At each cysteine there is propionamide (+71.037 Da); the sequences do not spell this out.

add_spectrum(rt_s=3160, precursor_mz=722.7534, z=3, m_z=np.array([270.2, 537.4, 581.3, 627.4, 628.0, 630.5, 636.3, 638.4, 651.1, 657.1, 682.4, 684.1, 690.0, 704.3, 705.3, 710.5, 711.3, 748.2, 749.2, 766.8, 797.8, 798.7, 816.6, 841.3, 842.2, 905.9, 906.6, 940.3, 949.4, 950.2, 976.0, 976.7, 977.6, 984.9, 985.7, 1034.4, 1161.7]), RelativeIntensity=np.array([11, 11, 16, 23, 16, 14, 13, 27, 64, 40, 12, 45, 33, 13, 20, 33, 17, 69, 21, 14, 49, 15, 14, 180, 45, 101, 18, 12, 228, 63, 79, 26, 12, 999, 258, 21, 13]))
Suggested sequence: VVASESVQLGGALAAQTVLKPK, probability 90%
PTMs: none
Explained intensity: 65%
Measured neutral mass: 2165.238 Da
Order taken from the database: Q8-K22
Fragment annotation: 657.1 is y20(3+), 690.0 is y21(3+), 748.2 is y15(2+), 797.8 is y16(2+), 841.3 is y17(2+), 905.9 is y18(2+), 949.4 is y19(2+), 984.9 is y20(2+), 1034.4 is y21(2+)

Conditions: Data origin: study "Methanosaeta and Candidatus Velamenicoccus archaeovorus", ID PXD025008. The sample was digested using trypsin. Acquired on LTQ Orbitrap Velos with CID. MS2 resolution: low (0.5 m/z tolerance).